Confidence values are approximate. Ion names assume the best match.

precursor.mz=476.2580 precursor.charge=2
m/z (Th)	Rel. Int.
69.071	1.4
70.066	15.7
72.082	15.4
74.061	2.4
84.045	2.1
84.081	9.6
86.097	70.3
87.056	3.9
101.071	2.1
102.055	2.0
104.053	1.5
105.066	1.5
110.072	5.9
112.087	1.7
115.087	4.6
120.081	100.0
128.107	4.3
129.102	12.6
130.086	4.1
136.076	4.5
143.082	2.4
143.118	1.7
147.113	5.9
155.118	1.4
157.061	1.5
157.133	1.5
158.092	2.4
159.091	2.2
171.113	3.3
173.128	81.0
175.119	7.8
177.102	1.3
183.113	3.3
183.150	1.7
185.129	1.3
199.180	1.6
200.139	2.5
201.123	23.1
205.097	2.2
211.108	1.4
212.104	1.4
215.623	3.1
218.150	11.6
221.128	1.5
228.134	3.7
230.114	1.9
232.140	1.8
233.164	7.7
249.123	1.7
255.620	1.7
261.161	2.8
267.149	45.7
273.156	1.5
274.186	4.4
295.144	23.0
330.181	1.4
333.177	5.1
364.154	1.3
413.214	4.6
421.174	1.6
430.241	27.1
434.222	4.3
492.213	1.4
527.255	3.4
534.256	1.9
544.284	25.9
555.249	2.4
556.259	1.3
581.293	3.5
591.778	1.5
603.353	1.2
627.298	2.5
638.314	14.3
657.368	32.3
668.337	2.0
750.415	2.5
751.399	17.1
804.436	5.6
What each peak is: 147.113 y1; 218.150 y2; 333.177 y3; 434.222 y4; 581.293 y5; 638.314 y6; 751.399 y7; 201.123 b2; 129.102 y1-H2O; 130.086 y1-NH3; 200.139 y2-H2O; 183.113 b2-H2O; 173.128 a2; 143.118 int. LG-CO; 171.113 int. LG; 177.102 int. GF-CO; 205.097 int. GF; 221.128 int. FT-CO; 249.123 int. FT; 421.174 int. GFTD; 74.061 immonium T; 84.081 immonium K-NH3; 86.097 immonium L/I; 120.081 immonium F
Peptide call: SILGFTDAK, probability 90%
Elemental formula: C43H70N10O14
Calculated mass: 950.5073 Da
Error: -6.1 ppm
Bonds covered: 7 of 8
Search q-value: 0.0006
Source protein: Iron ABC transporter, periplasmic iron-binding protein (MXAN_0770, Q1DE87)
Residues: 139-147
Species: Myxococcus xanthus
Residues whose order the peaks leave open: S1-I2
Probably mixed in: FFINPTGR [z=2] - 175.119 y1; 232.140 y2; 295.144 b2; 430.241 y4; 544.284 y5; 657.368 y6; 804.436 y7

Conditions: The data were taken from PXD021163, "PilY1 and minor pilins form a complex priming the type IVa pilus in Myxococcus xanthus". Sample source (organism): Myxococcus xanthus DK 1622. The digest was prepared with trypsin. Measured on Q Exactive.